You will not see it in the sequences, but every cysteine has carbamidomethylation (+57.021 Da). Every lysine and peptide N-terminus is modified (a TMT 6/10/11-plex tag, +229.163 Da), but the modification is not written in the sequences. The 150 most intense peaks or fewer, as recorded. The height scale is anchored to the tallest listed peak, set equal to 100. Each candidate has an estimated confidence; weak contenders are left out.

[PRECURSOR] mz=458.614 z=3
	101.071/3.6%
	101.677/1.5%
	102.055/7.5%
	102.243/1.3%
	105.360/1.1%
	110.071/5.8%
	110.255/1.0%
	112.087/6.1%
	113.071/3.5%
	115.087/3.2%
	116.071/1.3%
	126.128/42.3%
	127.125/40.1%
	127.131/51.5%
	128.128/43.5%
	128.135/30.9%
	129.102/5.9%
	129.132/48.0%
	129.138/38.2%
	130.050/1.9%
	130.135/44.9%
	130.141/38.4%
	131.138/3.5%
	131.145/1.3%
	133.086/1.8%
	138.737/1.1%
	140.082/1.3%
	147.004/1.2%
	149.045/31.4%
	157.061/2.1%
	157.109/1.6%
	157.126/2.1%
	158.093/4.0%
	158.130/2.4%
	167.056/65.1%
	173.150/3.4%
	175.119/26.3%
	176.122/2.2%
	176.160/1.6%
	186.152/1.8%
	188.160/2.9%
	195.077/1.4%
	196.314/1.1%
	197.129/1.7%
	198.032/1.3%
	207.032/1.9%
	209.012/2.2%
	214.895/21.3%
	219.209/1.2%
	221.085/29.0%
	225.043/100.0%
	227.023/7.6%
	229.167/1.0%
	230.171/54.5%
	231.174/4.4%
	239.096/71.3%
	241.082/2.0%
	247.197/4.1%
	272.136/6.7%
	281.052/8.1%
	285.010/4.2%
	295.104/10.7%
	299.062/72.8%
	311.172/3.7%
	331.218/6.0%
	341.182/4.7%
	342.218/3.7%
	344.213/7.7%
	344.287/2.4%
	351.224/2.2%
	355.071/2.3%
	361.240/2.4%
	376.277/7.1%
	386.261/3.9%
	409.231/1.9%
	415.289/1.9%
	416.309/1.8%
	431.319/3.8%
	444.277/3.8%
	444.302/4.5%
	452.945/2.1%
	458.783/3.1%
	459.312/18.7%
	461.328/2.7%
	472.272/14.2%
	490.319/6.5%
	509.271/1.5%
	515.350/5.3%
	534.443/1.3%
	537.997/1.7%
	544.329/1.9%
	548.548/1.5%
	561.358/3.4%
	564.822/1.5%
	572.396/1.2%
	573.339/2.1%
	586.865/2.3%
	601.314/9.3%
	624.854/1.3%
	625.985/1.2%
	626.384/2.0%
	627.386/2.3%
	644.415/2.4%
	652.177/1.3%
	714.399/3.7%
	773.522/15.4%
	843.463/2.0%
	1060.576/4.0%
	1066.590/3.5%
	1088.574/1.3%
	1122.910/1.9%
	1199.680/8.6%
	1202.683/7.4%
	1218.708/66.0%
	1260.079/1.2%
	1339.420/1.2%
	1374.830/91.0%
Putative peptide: NQELQKR 0.90
Modifications: only the fixed ones
Chemical formula: C53[13C]8H106N16[15N]2O17
Calculated monoisotopic mass: 1372.8192 Da
Backbone bonds with an ion: 5 of 6
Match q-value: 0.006
Source protein: Paraspeckle component 1 (PSPC1, Q8WXF1)
Location: 339-345
Species: Homo sapiens
Peak identities:
- imm Q, 101.071
- imm E, 102.055
- imm R-17, 112.087
- reporter, 126.128
- reporter, 127.125
- reporter, 127.131
- reporter, 128.128
- reporter, 128.135
- reporter, 129.132
- reporter, 129.138
- reporter, 130.135
- reporter, 130.141
- reporter, 131.138
- reporter, 131.145
- y1-18, 157.109
- y1-17, 158.093
- y1, 175.119
- y1 13C, 176.122
- cleaved tag, 230.171
- cleaved tag 13C, 231.174
- b1, 344.213
- a2, 444.277
- b2, 472.272
- y2-17, 515.350
- b3, 601.314
- b4, 714.399
- y4, 773.522

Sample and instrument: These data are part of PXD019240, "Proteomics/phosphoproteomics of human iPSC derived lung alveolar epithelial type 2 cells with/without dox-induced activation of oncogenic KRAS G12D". Material from Homo sapiens was analysed. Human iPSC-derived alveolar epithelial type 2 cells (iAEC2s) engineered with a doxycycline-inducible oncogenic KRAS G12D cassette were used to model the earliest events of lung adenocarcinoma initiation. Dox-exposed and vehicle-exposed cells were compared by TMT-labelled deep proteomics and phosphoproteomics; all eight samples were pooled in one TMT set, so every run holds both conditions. Conditions of this sample: strain: iPSC line with NKX2-1 GFP and SFTPC tdTomato reporters; material: iPSC-derived alveolar epithelial type 2 cells; genotype: doxycycline-inducible KRAS G12D in AAVS1; extract: whole proteome; tmt mix: doxycycline vs vehicle. Proteolysis was carried out with trypsin. Spectrometer: Q Exactive HF-X. Fragment peaks have been charge-reduced to 1+ wherever their charge could be determined.